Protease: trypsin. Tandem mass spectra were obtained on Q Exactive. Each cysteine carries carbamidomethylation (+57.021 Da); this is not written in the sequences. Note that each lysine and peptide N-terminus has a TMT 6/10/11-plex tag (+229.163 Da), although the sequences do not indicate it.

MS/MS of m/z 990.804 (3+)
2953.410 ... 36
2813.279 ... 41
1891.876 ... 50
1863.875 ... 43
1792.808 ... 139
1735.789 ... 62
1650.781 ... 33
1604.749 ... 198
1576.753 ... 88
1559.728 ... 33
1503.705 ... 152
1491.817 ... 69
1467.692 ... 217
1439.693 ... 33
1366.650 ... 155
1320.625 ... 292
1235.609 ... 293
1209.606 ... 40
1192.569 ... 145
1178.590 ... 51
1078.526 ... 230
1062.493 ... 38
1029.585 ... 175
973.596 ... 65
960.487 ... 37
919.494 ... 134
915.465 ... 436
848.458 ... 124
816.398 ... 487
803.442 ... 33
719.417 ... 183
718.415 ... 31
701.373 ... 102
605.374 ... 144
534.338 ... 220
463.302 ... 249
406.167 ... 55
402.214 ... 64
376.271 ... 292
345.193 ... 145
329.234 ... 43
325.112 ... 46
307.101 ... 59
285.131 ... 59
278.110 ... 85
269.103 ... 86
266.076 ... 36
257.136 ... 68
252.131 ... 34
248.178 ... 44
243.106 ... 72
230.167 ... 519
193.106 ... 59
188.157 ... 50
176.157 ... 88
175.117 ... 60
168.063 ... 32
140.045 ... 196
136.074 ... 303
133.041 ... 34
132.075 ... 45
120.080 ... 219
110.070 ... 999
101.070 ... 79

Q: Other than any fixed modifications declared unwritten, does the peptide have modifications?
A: No reportable modification.

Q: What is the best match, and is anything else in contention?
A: DGLWDVYNQFHMGVCAENAASK, 0.90

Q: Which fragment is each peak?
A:
y_1: 376.271
y_2: 463.302
y_3: 534.338
y_4: 605.374
y_5: 719.417
y_6: 848.458
y_7: 919.494
y_9: 1178.590
y_10: 1235.609
y_11: 1366.650
y_12: 1503.705
y_13: 1650.781
b_1: 345.193
b_2: 402.214
b_4: 701.373
b_5: 816.398
b_6: 915.465
b_7: 1078.526
b_8: 1192.569
b_9: 1320.625
b_10: 1467.692
b_11: 1604.749
b_12: 1735.789
b_13: 1792.808
b_14: 1891.876
y_8-NH3: 1062.493
a_10: 1439.693
a_11: 1576.753
a_14: 1863.875
int NQ: 243.106
int FH-CO: 257.136
int HM: 269.103
int YN: 278.110
int FH: 285.131
int YNQ: 406.167
imm(Q): 101.070
imm(H): 110.070
imm(F): 120.080
imm(C(cam)): 133.041
imm(Y): 136.074
intact tag: 230.167

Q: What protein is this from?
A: acetyl-CoA C-acetyltransferase (NEMVEDRAFT_v1g239738, A7RPB4), residues 145 to 166.